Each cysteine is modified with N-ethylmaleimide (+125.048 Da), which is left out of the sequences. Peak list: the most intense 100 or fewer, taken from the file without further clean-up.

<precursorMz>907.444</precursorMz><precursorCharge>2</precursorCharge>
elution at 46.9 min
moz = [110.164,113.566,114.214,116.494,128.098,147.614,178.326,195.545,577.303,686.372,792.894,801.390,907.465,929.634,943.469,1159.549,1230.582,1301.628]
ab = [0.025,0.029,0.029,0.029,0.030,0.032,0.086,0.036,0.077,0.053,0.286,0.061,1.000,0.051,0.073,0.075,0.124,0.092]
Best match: SAAPSVAASEAAHSPFASR, probability 90%
Calculated monoisotopic mass: 1812.8755 Da; Explained intensity: 36%; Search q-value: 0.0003; From protein: ubiquitinyl hydrolase 1 (FGENESH: predicted gene_1.391, A0A0K3C7S1); Location: 1280-1298; Protein's organism: Rhodotorula toruloides; Measured neutral mass: 1812.873 Da; Termini: one end was not made by the enzyme
Assignments:
m/z 577.303: y5
m/z 792.894: y16++
m/z 801.390: y7
m/z 943.469: y9
m/z 1159.549: y11
m/z 1230.582: y12
m/z 1301.628: y13

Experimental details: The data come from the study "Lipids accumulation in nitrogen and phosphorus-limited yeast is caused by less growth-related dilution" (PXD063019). Species in the dataset: Yarrowia lipolytica and Rhodotorula toruloides. Sample details: strain: IFO0880; material: cells; method: label-free data-dependent acquisition, Orbitrap Fusion Lumos. Digested with trypsin. The method of fragmentation was HCD.